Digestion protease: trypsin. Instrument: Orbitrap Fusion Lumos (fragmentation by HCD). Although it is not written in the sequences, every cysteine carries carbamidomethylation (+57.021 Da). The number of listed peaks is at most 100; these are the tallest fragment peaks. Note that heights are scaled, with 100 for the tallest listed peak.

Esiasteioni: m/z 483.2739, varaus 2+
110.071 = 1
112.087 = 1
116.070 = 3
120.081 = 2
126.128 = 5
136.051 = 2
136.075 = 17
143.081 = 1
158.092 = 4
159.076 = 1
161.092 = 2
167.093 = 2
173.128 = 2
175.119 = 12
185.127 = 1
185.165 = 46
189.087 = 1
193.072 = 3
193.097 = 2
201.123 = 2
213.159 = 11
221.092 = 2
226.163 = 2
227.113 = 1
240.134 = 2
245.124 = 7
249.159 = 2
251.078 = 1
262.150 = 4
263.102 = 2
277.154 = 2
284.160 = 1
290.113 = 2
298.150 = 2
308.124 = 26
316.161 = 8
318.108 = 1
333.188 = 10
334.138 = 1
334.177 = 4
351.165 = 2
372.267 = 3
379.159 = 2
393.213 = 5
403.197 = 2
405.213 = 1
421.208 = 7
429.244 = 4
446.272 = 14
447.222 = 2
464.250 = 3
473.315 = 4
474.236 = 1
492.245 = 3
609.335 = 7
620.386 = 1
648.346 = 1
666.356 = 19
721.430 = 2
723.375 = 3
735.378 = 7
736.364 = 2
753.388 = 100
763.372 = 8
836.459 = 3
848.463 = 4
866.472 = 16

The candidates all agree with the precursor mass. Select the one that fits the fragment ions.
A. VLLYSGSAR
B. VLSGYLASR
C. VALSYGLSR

Option B, VLSGYLASR.

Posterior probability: 99%
Fragment assignments: y7 753.388; a2 185.165; SGY internal 308.124; y6 666.356; immonium Y 136.075; y8 866.472; y4 446.272; y1 175.119; b2 213.159; y3 333.188; y3-NH3 316.161; y7-H2O 735.378; y2-NH3 245.124; LSGY internal 421.208; y5 609.335; y2 262.150; y1-NH3 158.092; y4-NH3 429.244; y8-H2O 848.463; GYL internal 334.177; y7-NH3 736.364; YL-CO internal 249.159; GY internal 221.092; YL internal 277.154; SGY-H2O internal 290.113; LS internal 201.123; GY-CO internal 193.097; LS-CO internal 173.128; immonium R-NH3 112.087; LA internal 185.127; GYLA internal 405.213; y6-H2O 648.346; AS internal 159.076